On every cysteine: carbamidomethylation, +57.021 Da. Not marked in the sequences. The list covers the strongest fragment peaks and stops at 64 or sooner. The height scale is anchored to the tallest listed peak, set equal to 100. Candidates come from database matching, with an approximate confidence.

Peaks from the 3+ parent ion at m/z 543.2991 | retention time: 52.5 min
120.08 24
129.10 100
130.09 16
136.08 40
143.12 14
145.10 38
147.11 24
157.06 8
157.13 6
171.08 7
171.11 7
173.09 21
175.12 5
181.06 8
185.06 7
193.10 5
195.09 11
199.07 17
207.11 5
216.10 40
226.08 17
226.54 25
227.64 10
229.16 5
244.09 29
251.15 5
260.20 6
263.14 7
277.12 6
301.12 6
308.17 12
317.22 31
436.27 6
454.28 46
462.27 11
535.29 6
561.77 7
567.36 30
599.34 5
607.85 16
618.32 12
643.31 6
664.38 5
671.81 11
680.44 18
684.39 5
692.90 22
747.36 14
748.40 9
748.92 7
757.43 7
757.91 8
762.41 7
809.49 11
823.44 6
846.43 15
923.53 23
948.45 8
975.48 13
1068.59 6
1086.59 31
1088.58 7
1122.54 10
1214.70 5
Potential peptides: {"NEGLKYNELIHGLK": "99%"}
PTMs: none | Precursor mass error: +1.5 ppm | Share of listed intensity explained: 67% | Cleavages seen: 13 of 13 | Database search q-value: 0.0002 | From protein: Large ribosomal subunit protein bL20 (rplT, A0AAE5XDI4) | Species: Fervidobacterium changbaicum | Neutral mass: 1626.875 Da | Order not fixed by the main ion series: none
Annotated peaks:
147.11,y1
260.20,y2
317.22,y3
454.28,y4
227.64,y4(2+)
567.36,y5
680.44,y6
809.49,y7
923.53,y8
462.27,y8(2+)
1086.59,y9
1214.70,y10
607.85,y10(2+)
692.90,y12(2+)
757.43,y13(2+)
244.09,b2
301.12,b3
948.45,b8
129.10,y1-H2O
130.09,y1-NH3
436.27,y4-H2O
1068.59,y9-H2O
535.29,y9-NH3(2+)
599.34,y10-NH3(2+)
684.39,y12-NH3(2+)
748.92,y13-NH3(2+)
226.08,b2-H2O
263.14,b5-NH3(2+)
216.10,a2
143.12,internal GL-CO
171.11,internal GL
195.09,internal HG
251.15,internal IH
308.17,internal IHG
136.08,Y immonium

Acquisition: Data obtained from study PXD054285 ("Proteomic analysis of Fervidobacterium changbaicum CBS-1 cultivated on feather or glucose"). Taxon: Fervidobacterium changbaicum. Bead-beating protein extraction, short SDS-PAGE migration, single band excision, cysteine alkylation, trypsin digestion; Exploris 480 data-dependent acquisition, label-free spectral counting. Experimental condition: strain: CBS-1; genome: CP026721. The protein sample was treated with trypsin for digestion. Which instrument? Orbitrap Exploris 480.